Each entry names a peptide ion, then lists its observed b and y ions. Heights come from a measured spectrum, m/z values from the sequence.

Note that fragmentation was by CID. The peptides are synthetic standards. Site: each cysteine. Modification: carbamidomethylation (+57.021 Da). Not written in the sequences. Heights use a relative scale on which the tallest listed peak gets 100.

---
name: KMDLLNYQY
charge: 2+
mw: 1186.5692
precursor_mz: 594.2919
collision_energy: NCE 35
mz: [182.081, 260.143, 301.173, 310.140, 358.194, 375.170, 439.726, 473.203, 488.254, 503.755, 587.246, 601.338, 700.330, 715.381, 813.414, 878.444, 928.441, 1006.503, 1059.482]
y: [20, 2, 1, 22, 1, 7, 16, 33, 25, 37, 10, 38, 15, 48, 5, 40, 3, 100, 1]
label: ["y1", "b2", "b5 2+", "y2", "b6 2+", "b3", "b7 2+", "y3", "b4", "b8 2+", "y4", "b5", "y5", "b6", "y6", "b7", "y7", "b8", "y8"]

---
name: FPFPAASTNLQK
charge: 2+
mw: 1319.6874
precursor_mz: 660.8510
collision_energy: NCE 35
mz: [245.128, 275.171, 381.211, 388.255, 392.197, 465.256, 489.250, 502.298, 538.790, 560.287, 587.317, 603.346, 631.324, 690.378, 718.356, 761.415, 819.404, 832.452, 929.505, 933.446, 1046.531, 1076.573, 1173.626, 1174.589]
y: [13, 1, 1, 1, 17, 17, 2, 3, 49, 3, 12, 6, 7, 10, 1, 9, 1, 12, 100, 3, 4, 22, 1, 5]
label: ["b2", "y2", "y7 2+", "y3", "b3", "y9 2+", "b4", "y4", "y10 2+", "b5", "y11 2+", "y5", "b6", "y6", "b7", "y7", "b8", "y8", "y9", "b9", "b10", "y10", "y11", "b11"]

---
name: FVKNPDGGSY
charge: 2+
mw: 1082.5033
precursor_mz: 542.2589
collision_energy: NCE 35
mz: [182.081, 247.144, 269.113, 293.671, 326.135, 351.184, 375.239, 383.156, 408.206, 419.190, 451.722, 468.725, 489.282, 498.183, 586.335, 595.236, 701.362, 709.279, 758.383, 815.405, 837.374, 902.437, 936.442]
y: [6, 24, 5, 1, 1, 1, 4, 2, 1, 1, 12, 1, 11, 1, 1, 11, 6, 20, 3, 7, 100, 11, 3]
label: ["y1", "b2", "y2", "b5 2+", "y3", "b6 2+", "b3", "y4", "b8 2+", "y8 2+", "b9 2+", "y9 2+", "b4", "y5", "b5", "y6", "b6", "y7", "b7", "b8", "y8", "b9", "y9"]